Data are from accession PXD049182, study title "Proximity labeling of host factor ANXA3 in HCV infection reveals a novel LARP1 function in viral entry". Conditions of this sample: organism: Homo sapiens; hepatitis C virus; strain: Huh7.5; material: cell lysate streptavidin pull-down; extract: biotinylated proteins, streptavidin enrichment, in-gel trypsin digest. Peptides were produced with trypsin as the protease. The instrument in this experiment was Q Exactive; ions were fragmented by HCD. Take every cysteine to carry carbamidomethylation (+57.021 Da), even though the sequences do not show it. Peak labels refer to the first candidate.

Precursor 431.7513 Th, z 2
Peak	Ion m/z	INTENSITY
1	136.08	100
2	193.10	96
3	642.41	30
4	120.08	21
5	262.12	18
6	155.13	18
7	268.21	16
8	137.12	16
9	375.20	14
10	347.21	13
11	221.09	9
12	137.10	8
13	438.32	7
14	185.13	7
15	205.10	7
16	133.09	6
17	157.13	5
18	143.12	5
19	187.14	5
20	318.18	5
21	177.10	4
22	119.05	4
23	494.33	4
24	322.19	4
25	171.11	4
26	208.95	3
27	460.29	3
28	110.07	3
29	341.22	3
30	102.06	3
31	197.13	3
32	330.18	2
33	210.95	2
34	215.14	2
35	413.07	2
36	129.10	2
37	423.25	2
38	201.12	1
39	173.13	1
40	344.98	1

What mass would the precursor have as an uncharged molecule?
861.488 Da, found by subtracting 1.00728 from the m/z and multiplying the difference by 2.

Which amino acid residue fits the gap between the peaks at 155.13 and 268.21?
The gap comes to 113.08. The residue that fits is leucine or isoleucine (L/I), residue mass 113.08.

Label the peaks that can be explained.
136.08  immonium Y
193.10  a2
642.41  y6
120.08  immonium F
262.12  internal GFG
155.13  y1
268.21  y2
137.12  y1-18
375.20  internal GFGL
221.09  b2
438.32  y4
205.10  internal GF
143.12  internal GL-28
318.18  internal FGL
177.10  internal GF-28
171.11  internal GL

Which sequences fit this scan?
GYGFGLIK(+8) - probable

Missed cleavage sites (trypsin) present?
No missed cleavages.

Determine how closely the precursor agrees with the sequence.
Taking 431.7493 as the calculated m/z, the error equals +4.7 ppm.